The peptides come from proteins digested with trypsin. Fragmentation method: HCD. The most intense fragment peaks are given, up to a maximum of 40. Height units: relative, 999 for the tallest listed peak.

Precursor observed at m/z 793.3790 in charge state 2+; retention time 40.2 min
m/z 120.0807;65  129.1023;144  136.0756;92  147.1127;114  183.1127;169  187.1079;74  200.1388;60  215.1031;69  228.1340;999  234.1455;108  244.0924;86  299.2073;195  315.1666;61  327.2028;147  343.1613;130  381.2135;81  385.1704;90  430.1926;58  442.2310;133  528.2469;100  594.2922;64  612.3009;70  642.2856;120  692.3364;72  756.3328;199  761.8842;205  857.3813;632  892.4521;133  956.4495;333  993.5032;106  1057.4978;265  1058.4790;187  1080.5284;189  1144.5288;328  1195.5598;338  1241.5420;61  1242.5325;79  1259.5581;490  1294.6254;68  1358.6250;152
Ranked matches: {"AGVVDSTVTNNM[+15.9949]FSK": 0.99}
PTMs: oxidation on M12
Elemental formula: C66H108N18O25S
Precursor error: -1.2 ppm
Intensity explained: 85%
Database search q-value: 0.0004
Measured neutral mass: 1584.743 Da
Fragment matches: 120.0807 (Imm-F) | 129.1023 (y_1-H2O) | 147.1127 (y_1) | 187.1079 (int VD-CO) | 200.1388 (a_3) | 215.1031 (int VD) | 228.1340 (b_3) | 234.1455 (y_2) | 299.2073 (a_4) | 315.1666 (int VTN) | 327.2028 (b_4) | 381.2135 (y_3) | 442.2310 (b_5) | 528.2469 (y_4) | 612.3009 (b_7-H2O) | 642.2856 (y_5) | 692.3364 (y_6-CH4SO) | 756.3328 (y_6) | 857.3813 (y_7) | 892.4521 (y_8-CH4SO) | 956.4495 (y_8) | 993.5032 (y_9-CH4SO) | 1057.4978 (y_9) | 1080.5284 (y_10-CH4SO) | 1144.5288 (y_10) | 1195.5598 (y_11-CH4SO) | 1241.5420 (y_11-H2O) | 1242.5325 (y_11-NH3) | 1259.5581 (y_11) | 1294.6254 (y_12-CH4SO) | 1358.6250 (y_12)